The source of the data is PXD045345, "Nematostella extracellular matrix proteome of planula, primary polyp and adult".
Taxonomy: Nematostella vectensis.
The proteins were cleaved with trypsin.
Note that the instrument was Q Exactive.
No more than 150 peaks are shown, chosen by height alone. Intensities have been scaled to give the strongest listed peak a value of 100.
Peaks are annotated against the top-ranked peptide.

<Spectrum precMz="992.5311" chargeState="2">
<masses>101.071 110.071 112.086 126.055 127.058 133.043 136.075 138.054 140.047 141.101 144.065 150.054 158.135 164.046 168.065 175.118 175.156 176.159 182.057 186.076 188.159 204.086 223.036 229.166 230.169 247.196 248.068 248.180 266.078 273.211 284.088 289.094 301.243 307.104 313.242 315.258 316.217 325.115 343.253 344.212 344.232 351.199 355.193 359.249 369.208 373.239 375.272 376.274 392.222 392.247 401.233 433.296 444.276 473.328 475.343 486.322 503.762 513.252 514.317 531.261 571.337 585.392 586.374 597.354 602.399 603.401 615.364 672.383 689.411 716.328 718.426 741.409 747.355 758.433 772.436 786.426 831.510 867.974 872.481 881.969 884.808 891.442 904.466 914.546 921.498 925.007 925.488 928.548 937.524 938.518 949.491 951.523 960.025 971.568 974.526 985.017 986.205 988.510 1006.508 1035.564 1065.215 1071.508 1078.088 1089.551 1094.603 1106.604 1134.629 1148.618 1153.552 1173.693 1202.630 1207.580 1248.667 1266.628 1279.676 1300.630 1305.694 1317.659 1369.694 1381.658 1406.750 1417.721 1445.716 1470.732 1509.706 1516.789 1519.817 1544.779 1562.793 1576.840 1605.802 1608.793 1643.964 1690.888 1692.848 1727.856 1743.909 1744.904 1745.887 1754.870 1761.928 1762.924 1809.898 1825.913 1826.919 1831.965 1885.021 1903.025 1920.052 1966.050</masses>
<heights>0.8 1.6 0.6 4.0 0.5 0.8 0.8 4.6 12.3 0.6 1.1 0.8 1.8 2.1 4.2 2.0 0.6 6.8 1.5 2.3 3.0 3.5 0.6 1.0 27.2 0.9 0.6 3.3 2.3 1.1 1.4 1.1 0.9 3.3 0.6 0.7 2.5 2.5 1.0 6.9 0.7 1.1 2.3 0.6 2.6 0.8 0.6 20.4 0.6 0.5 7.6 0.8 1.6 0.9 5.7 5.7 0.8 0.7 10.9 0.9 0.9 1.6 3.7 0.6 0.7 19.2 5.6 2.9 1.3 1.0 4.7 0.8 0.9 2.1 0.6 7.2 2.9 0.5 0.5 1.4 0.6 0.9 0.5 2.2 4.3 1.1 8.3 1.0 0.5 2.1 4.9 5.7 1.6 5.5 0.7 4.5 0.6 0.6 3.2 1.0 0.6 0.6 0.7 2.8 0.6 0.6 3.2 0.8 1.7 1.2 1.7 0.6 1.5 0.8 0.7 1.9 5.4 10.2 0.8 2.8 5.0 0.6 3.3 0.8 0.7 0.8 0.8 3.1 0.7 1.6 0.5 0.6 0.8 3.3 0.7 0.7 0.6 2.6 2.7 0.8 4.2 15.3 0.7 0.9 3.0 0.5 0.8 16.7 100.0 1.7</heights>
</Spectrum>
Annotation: 230.17 is tag ion, 376.27 is y1, 603.40 is y3, 514.32 is b3, 1317.66 is b11-CH4SO, 401.23 is b2, 786.43 is b6, 344.21 is b1, 475.34 is y2, 486.32 is a3, 615.36 is b4, 971.57 is y7-CH4SO, 1305.69 is y10-CH4SO, 1406.75 is y11-CH4SO, 949.49 is b7, 718.43 is y4, 921.50 is a7, 586.37 is y3-NH3, 1445.72 is b12-CH4SO, 1006.51 is b8, 1134.63 is y8-CH4SO, 1544.78 is b13-CH4SO, 831.51 is y5, 672.38 is b5, 1381.66 is b11, 1089.55 is b9-CH4SO, 316.22 is a1, 914.55 is y6-CH4SO, 758.43 is a6, 1153.55 is b9, 1202.63 is b10-CH4SO, 1576.84 is y13-CH4SO, 585.39 is y3-H2O, 1248.67 is y9-CH4SO, 1035.56 is y7, 1470.73 is y11, 1519.82 is y12-CH4SO, 1266.63 is b10, 136.08 is Imm-Y, 1369.69 is y10, 101.07 is Imm-Q, 373.24 is a2, 1509.71 is b12, 1608.79 is b13, 988.51 is b8-H2O, 597.35 is b4-H2O, 359.25 is y1-NH3
Best candidate: (+229.16)-NGLTGNYGM(+15.99)LDQVK(+229.16), probability 99%
Mods: a TMT 6/10/11-plex tag on the N-terminus, oxidation on M9 and a TMT 6/10/11-plex tag on K14
Precursor error: -1.2 ppm
Bond coverage: 13 of 13
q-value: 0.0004
Source protein: Carboxylic ester hydrolase (NEMVEDRAFT_v1g31599, A7RN07)
Species: Nematostella vectensis
Stretches of unproven order: none